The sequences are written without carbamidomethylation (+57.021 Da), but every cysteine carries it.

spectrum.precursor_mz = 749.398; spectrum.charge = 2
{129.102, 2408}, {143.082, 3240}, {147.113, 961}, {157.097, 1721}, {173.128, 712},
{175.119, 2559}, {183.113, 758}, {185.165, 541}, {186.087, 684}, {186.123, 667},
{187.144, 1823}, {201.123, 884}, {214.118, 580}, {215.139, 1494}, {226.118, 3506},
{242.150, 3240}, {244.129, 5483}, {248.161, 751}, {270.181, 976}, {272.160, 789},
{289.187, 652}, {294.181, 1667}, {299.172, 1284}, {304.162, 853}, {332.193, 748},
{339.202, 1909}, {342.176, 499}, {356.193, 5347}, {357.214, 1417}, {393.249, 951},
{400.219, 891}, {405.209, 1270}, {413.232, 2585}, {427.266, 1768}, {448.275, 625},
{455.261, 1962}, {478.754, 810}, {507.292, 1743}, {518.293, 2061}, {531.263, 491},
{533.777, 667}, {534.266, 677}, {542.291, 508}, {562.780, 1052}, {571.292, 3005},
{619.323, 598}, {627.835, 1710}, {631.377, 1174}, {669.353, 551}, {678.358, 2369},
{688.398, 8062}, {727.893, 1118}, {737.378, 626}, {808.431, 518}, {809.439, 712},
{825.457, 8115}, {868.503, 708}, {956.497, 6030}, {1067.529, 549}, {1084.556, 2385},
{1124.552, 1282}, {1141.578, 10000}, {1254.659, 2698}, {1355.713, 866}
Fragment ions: b1 at 143.082 | y1 at 175.119 | GQ internal at 186.087 | TL-28 internal at 187.144 | TL internal at 215.139 | b2-18 at 226.118 | b2 at 244.129 | TLG internal at 272.160 | LGQ internal at 299.172 | y2 at 304.162 | b3-18 at 339.202 | b3 at 357.214 | TLGQ internal at 400.219 | y3 at 405.209 | y7^2+ at 413.232 | y8^2+ at 478.754 | y4 at 518.293 | y9-18^2+ at 533.777 | y9-17^2+ at 534.266 | b5 at 542.291 | y10-17^2+ at 562.780 | y10^2+ at 571.292 | y11-17^2+ at 619.323 | y11^2+ at 627.835 | y5 at 631.377 | y12-18^2+ at 669.353 | y12^2+ at 678.358 | y6 at 688.398 | y7-17 at 808.431 | y7 at 825.457 | y8 at 956.497 | y9-17 at 1067.529 | y9 at 1084.556 | y10-17 at 1124.552 | y10 at 1141.578 | y11 at 1254.659 | y12 at 1355.713
First choice: (+43.01)-VTLGQMHGLLTER
Estimated confidence: secure, 99%
Chemical formula: C63H108N20O20S
Intensity explained: 72%
Source protein: [Pyruvate dehydrogenase [acetyl-transferring]]-phosphatase 1, mitochondrial (PDP1, Q9P0J1)
Residues: 453-465
Taxon: Homo sapiens
Measured neutral mass: 1496.781 Da

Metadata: This sample is of Homo sapiens origin. Conditions of this sample: clinical group: histologically normal; time: adult; material: CD4+ T cells; extract: basic reversed-phase peptide fractionation; method: basic reversed-phase fractionation, LTQ Orbitrap Elite; fraction: 16. Digestion protease: trypsin. Fragmentation | HCD.